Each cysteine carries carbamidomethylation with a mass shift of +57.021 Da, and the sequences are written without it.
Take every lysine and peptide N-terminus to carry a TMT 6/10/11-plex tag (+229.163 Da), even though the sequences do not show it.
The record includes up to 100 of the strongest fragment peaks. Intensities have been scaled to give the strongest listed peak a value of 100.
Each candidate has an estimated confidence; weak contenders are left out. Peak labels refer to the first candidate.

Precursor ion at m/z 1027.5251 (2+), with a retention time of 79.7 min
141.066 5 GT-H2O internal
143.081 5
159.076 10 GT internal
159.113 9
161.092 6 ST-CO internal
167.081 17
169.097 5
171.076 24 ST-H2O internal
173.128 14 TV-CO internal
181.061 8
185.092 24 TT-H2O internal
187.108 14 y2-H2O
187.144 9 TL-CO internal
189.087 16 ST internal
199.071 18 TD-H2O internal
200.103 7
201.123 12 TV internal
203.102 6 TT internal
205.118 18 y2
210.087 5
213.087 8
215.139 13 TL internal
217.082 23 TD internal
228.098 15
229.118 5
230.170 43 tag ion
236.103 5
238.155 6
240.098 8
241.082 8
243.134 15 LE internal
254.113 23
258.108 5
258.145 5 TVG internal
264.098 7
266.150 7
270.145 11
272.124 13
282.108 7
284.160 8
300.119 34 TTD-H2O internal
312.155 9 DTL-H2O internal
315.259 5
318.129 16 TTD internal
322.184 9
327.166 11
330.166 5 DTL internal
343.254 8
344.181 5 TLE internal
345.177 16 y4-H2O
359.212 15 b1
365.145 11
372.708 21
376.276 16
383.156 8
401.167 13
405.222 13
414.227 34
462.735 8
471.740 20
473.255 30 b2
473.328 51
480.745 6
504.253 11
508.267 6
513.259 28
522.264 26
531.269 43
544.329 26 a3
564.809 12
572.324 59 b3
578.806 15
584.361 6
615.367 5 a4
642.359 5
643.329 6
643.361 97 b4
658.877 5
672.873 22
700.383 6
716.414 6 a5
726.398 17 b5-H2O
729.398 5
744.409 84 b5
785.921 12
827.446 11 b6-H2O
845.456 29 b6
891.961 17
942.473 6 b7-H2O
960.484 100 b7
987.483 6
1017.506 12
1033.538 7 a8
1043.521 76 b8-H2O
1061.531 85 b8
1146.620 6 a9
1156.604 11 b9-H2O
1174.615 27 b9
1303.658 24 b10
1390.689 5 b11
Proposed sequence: ENVATTDTLESTTVGTSV (99%)
Chemical formula: C82[13C]4H145N20[15N]O36 | Calculated monoisotopic mass: 2053.0266 Da | Explained intensity: 62% | Bond coverage: 12 of 17 | Protein: Lysine--tRNA ligase (KARS1, Q15046) | Observed mass: 2053.036 Da

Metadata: This sample is of Homo sapiens origin. Recorded for this sample: run type: fraction series; material: cells; fraction: 1. Proteolysis was carried out with trypsin. Data were collected with HCD fragmentation on Q Exactive HF.